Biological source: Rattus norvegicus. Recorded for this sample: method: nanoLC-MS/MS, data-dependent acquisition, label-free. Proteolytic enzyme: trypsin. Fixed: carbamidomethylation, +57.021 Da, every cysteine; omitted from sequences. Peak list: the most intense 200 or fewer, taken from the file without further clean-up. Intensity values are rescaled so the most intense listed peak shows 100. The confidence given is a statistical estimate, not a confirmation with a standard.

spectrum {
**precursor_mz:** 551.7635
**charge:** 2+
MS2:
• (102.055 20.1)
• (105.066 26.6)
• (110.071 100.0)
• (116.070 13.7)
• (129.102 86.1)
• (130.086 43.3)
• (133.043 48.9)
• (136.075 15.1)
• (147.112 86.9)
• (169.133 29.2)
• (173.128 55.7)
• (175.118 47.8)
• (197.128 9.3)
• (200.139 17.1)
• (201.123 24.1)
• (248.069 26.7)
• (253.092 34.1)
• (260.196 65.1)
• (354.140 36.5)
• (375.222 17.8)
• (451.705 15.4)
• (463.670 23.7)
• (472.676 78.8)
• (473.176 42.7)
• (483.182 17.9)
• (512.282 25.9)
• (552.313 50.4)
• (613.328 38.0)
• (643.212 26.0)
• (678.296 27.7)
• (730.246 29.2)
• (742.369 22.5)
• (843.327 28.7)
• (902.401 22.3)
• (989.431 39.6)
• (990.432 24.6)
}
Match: LSCETHDLK
Posterior probability: 99%
Monoisotopic mass: 1101.5125 Da; Share of listed intensity explained: 67%; Backbone bonds with an ion: 8 of 8; Protein match: Leukemia inhibitory factor receptor (Lifr, O70535); Position in protein: 335-343; Species: Rattus norvegicus; Observed mass: 1101.512 Da; Order taken from the database: none
Peak labels:
110.071,immonium H
147.112,y1
129.102,y1-18
260.196,y2
173.128,a2
133.043,immonium C(cam)
130.086,y1-17
989.431,y8
613.328,y5
354.140,internal THD
253.092,internal HD
843.327,b7
248.069,internal SC
512.282,y4
990.432,y8 M+1
201.123,b2
742.369,y6
902.401,y7
102.055,immonium E
483.182,internal ETHD
375.222,y3
451.705,y7^2